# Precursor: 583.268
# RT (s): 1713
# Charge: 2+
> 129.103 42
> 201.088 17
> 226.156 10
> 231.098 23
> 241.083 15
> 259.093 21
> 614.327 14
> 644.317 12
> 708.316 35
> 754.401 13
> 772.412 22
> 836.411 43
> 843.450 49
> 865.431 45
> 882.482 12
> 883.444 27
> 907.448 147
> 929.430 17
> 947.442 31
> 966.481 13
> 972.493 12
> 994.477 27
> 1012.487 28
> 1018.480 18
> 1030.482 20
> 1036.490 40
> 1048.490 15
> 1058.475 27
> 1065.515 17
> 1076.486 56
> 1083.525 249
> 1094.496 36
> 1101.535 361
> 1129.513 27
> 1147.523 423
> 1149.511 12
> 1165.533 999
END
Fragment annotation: 201.088 is y2-H2O+, 231.098 is a2+, 241.083 is b2-H2O+, 259.093 is b2+, 614.327 is b5+, 644.317 is y5-CH4SO+, 708.316 is y5+, 772.412 is y6-CH4SO+, 836.411 is y6+, 843.450 is y7-CH4SO+, 883.444 is b7-CH4SO+, 907.448 is y7+, 929.430 is b7-H2O+, 947.442 is b7+, 972.493 is y8-CH4SO+, 1012.487 is b8-CH4SO+, 1018.480 is y8-H2O+, 1036.490 is y8+, 1048.490 is a8+, 1058.475 is b8-H2O+, 1076.486 is b8+, 1165.533 is precursor+
Matches:
  EEAKRWM[Oxidation]EA - confident, 98%
Modified residues: oxidation on M7 | Chemical formula: C49H76N14O17S | Calculated monoisotopic mass: 1164.5234 Da | Intensity explained: 56% | Cleavages seen: 7 of 8 | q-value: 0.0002

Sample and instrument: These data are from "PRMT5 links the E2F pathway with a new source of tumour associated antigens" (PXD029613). The sample comes from Homo sapiens. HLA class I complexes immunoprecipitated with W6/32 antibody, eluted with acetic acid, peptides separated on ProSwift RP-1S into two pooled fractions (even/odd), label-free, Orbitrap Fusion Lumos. Conditions of this sample: strain: HCT116; material: colon cancer cells. The samples were not digested with a protease. The mass spectrometer was Orbitrap Fusion Lumos.